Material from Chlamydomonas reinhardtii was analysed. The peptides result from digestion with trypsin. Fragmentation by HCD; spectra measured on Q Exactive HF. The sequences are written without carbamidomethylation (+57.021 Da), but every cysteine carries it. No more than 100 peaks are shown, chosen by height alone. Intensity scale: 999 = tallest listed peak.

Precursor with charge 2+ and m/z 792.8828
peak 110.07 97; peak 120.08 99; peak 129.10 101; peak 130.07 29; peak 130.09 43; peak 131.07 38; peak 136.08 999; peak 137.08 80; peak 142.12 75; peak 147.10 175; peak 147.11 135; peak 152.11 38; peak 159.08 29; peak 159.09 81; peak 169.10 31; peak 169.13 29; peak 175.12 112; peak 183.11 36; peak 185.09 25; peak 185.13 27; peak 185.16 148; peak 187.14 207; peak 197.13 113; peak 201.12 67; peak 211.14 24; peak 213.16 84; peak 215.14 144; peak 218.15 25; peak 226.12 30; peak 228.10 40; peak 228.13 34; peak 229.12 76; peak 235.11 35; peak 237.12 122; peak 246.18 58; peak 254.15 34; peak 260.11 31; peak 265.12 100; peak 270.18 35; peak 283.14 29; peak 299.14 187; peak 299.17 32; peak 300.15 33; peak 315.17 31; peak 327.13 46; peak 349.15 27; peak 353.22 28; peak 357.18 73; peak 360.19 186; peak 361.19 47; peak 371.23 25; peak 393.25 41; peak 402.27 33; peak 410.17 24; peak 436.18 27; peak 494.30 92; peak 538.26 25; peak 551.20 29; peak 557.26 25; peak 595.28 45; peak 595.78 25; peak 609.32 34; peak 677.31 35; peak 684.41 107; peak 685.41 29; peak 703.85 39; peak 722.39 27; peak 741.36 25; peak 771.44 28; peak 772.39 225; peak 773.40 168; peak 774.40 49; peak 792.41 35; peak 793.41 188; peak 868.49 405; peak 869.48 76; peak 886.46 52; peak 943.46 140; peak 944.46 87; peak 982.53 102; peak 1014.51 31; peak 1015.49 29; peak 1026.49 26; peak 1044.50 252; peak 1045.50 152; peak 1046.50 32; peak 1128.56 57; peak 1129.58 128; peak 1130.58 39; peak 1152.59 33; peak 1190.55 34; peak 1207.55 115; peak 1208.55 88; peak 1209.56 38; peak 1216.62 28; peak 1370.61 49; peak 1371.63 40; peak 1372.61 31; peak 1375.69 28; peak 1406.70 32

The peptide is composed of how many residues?
Number of residues: 13.

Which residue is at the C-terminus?
Lysine, symbol K.

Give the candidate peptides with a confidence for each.
1. LTYYTGNYDTFVK	0.99

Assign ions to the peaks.
147.11 -> y1 +K; 246.18 -> y2 +V; 393.25 -> y3 +F; 494.30 -> y4 +T; 609.32 -> y5 +D; 772.39 -> y6 +Y; 943.46 -> y8 +GN; 1044.50 -> y9 +T; 1207.55 -> y10 +Y; 1370.61 -> y11 +Y; 215.14 -> b2 +LT; 129.10 -> y1-H2O; 130.09 -> y1-NH3; 1026.49 -> y9-H2O; 1190.55 -> y10-NH3; 595.28 -> y10-H2O^2; 677.31 -> y11-NH3^2; 197.13 -> b2-H2O; 360.19 -> b3-H2O; 187.14 -> a2; 159.08 -> internal-TG; 237.12 -> internal-TY-CO; 265.12 -> internal-TY; 299.14 -> internal-YY-CO; 327.13 -> internal-YY; 436.18 -> internal-YTGN; 120.08 -> immonium F; 136.08 -> immonium Y; 137.08 -> immonium Y+i; 361.19 -> b3-H2O+i; 595.78 -> y10-H2O^2+i; 773.40 -> y6+i; 774.40 -> y6+2i; 944.46 -> y8+i; 1045.50 -> y9+i; 1046.50 -> y9+2i; 1208.55 -> y10+i; 1209.56 -> y10+2i; 1371.63 -> y11+i

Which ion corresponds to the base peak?
The signal at m/z 136.08 is annotated immonium Y: the immonium ion of tyrosine.